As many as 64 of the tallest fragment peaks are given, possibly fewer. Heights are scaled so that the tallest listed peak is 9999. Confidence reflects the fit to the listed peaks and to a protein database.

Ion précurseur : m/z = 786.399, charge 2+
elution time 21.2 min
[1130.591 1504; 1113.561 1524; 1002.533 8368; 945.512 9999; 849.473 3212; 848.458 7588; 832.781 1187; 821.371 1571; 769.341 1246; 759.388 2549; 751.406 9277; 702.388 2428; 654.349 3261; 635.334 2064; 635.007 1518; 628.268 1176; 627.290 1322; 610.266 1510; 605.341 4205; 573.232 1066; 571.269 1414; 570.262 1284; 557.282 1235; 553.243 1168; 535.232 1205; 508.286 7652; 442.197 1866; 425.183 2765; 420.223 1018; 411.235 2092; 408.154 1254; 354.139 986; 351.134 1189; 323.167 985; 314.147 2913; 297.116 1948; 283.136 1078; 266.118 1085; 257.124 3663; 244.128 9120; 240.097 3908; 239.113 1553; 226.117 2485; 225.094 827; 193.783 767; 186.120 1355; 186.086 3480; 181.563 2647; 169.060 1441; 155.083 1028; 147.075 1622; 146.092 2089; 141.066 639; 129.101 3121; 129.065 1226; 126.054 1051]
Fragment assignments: 147.08 = y1, 244.13 = y2, 654.35 = y6, 751.41 = y7, 848.46 = y8, 945.51 = y9, 1002.53 = y10, 1130.59 = y11, 186.09 = b2, 314.15 = b3, 442.20 = b4, 570.26 = b5, 627.29 = b6, 129.07 = y1-H2O, 226.12 = y2-H2O, 411.24 = y4-H2O, 1113.56 = y11-NH3, 557.28 = y11-NH3++, 169.06 = b2-NH3, 297.12 = b3-NH3, 155.08 = int. GP, 257.12 = int. QQ, 323.17 = int. PPQ, 420.22 = int. PPPQ, 508.29 = int. PPQGK, 605.34 = int. PPPQGK
Best candidate: GQQQQGPPPPQGKPQ (99%)
Mods: none; Calculated monoisotopic mass: 1570.7852 Da; Explained intensity: 65%; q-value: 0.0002; Protein's organism: Homo sapiens; Observed mass: 1570.783 Da; Residues whose order the peaks leave open: G1-Q2, P10-K13

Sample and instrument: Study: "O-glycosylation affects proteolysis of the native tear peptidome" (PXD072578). The specimen is from Homo sapiens. Conditions of this sample: material: tear fluid; extract: endogenous peptides (10 kDa filtrate). No protease was used to prepare these peptides. The peptide ions were fragmented by HCD; the mass spectrometer was Orbitrap Eclipse.